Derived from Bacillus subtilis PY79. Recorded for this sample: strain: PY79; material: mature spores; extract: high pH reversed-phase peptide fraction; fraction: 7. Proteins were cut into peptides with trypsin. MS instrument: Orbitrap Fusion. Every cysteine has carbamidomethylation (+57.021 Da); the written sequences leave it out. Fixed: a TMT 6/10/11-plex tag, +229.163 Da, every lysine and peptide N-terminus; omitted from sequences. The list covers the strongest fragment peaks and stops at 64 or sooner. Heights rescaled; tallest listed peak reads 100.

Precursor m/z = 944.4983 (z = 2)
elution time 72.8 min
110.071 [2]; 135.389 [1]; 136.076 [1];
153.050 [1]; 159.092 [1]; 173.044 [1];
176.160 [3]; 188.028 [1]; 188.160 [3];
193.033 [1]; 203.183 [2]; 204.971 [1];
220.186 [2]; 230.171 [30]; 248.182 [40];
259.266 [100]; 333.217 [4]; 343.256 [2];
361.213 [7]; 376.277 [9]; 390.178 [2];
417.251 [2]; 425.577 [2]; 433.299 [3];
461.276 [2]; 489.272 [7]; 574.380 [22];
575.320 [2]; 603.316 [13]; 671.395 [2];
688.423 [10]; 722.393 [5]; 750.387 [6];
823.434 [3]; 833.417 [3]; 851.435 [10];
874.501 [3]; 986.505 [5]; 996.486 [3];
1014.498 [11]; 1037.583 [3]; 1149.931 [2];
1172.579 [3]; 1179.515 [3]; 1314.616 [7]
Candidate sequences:
1. MQNFTYWNPTK - 99%
Molecular formula: C82[13C]8H132N18[15N]2O22S; Monoisotopic mass: 1886.9755 Da; Share of listed intensity explained: 49%; Bonds covered: 9 of 10; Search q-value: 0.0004; Protein: Probable NADH-dependent butanol dehydrogenase 1 (yugJ, O05239); Protein positions: 1-11; Taxon: Bacillus subtilis; Stretches of unproven order: P9-T10
Ions assigned:
110.071 [2] ?; 135.389 [1] ?; 136.076 [1] immonium Y;
153.050 [1] ?; 159.092 [1] immonium W; 173.044 [1] ?;
176.160 [3] ?; 188.028 [1] ?; 188.160 [3] ?;
193.033 [1] ?; 203.183 [2] ?; 204.971 [1] ?;
220.186 [2] ?; 230.171 [30] tag ion; 248.182 [40] ?;
259.266 [100] ?; 333.217 [4] a(1); 343.256 [2] ?;
361.213 [7] b(1); 376.277 [9] y(1); 390.178 [2] QNF internal;
417.251 [2] ?; 425.577 [2] ?; 433.299 [3] ?;
461.276 [2] a(2); 489.272 [7] b(2); 574.380 [22] y(3);
575.320 [2] a(3); 603.316 [13] b(3); 671.395 [2] y(4)-NH3;
688.423 [10] y(4); 722.393 [5] a(4); 750.387 [6] b(4);
823.434 [3] a(5); 833.417 [3] b(5)-H2O; 851.435 [10] b(5);
874.501 [3] y(5); 986.505 [5] a(6); 996.486 [3] b(6)-H2O;
1014.498 [11] b(6); 1037.583 [3] ?; 1149.931 [2] ?;
1172.579 [3] ?; 1179.515 [3] ?; 1314.616 [7] b(8)